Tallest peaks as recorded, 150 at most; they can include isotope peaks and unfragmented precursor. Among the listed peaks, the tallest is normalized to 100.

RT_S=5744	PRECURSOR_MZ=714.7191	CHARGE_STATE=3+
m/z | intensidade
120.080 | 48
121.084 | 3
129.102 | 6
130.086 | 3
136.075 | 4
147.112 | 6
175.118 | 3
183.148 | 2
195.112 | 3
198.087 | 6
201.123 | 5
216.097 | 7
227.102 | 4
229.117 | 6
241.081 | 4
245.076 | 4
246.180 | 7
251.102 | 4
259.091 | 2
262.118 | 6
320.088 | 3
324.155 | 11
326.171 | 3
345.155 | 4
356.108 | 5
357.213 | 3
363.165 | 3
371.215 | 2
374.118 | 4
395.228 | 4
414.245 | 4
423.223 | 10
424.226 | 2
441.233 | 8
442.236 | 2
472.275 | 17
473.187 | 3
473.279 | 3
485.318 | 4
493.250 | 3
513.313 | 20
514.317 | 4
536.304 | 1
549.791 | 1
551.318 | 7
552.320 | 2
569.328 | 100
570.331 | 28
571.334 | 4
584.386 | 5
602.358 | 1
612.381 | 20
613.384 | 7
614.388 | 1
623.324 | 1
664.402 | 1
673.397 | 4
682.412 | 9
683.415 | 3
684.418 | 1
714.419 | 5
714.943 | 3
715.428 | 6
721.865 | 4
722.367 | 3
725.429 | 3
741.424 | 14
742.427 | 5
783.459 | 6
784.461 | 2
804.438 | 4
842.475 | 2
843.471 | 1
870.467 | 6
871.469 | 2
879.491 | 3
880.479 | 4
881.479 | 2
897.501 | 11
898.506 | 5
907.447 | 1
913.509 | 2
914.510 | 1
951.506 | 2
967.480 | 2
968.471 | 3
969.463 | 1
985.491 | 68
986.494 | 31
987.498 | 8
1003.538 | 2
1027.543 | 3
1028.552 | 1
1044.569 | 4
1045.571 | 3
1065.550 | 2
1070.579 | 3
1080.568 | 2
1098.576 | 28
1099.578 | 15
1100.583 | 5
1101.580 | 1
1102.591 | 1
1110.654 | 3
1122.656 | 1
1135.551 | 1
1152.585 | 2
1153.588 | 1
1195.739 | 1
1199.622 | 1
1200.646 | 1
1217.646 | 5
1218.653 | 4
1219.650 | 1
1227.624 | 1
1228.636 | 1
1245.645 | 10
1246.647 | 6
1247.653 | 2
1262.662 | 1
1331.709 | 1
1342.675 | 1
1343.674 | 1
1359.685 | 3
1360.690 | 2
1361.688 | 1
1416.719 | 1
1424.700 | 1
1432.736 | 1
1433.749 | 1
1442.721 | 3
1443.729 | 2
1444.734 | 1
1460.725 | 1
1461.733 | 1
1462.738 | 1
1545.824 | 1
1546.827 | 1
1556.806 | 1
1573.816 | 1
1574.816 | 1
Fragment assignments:
  120.080 immonium F
  121.084 immonium F 13C
  129.102 y1-H2O
  130.086 y1-NH3
  147.112 y1
  195.112 int PP
  198.087 int NT-H2O
  201.123 int VE-CO
  216.097 int NT
  227.102 int PE
  229.117 int VE
  241.081 int EE-H2O
  245.076 int ED
  246.180 y2
  259.091 int EE
  262.118 int FN
  324.155 int PPE
  326.171 int PEV
  345.155 int FNT-H2O
  356.108 int EED-H2O
  357.213 y3-H2O
  363.165 int FNT
  371.215 b7^2
  374.118 int EED
  414.245 b4
  423.223 int PPEV
  424.226 int PPEV 13C
  472.275 y4
  473.187 int VEED
  473.279 y4 13C
  485.318 a5
  493.250 b9^2
  513.313 b5
  514.317 b5 13C
  549.791 b10^2
  551.318 y5-H2O
  552.320 y5-H2O 13C
  569.328 y5
  570.331 y5 13C
  571.334 y5 13C2
  584.386 a6
  612.381 b6
  613.384 b6 13C
  614.388 b6 13C2
  623.324 b11^2
  664.402 y6-H2O
  682.412 y6
  683.415 y6 13C
  684.418 y6 13C2
  721.865 b13-H2O^2
  722.367 b13-H2O^2 13C
  741.424 b7
  742.427 b7 13C
  783.459 y7
  784.461 y7 13C
  842.475 a8
  843.471 a8 13C
  870.467 b8
  871.469 b8 13C
  879.491 y8-H2O
  880.479 y8-NH3
  881.479 y8-NH3 13C
  897.501 y8
  898.506 y8 13C
  967.480 b9-H2O
  968.471 b9-NH3
  985.491 b9
  986.494 b9 13C
  987.498 b9 13C2
  1027.543 y9-NH3
  1028.552 y9-NH3 13C
  1044.569 y9
  1045.571 y9 13C
  1070.579 a10
  1080.568 b10-H2O
  1098.576 b10
  1099.578 b10 13C
  1100.583 b10 13C2
  1101.580 b10 13C3
  1217.646 a11
  1218.653 a11 13C
  1219.650 a11 13C2
  1227.624 b11-H2O
  1228.636 b11-H2O 13C
  1245.645 b11
  1246.647 b11 13C
  1247.653 b11 13C2
  1359.685 b12
  1360.690 b12 13C
  1361.688 b12 13C2
  1432.736 a13
  1433.749 a13 13C
  1442.721 b13-H2O
  1443.729 b13-H2O 13C
  1444.734 b13-H2O 13C2
  1460.725 b13
  1461.733 b13 13C
  1462.738 b13 13C2
  1545.824 a14
  1546.827 a14 13C
  1573.816 b14
  1574.816 b14 13C
Best candidate: RSGLVVEEDLFNTLPPEVK, 99%
Mods: none
Backbone bonds with an ion: 14 of 18
Protein match: Volume-regulated anion channel subunit LRRC8A (LRRC8A, Q8IWT6)
Location: 781-799
Taxon: Homo sapiens
Measured neutral mass: 2141.135 Da
Residues whose order the peaks leave open: R1-L4, P16-E17

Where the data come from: Species listed for the study: Homo sapiens and Mus musculus. Digestion was done with trypsin. Instrument for these spectra: Orbitrap Exploris 480.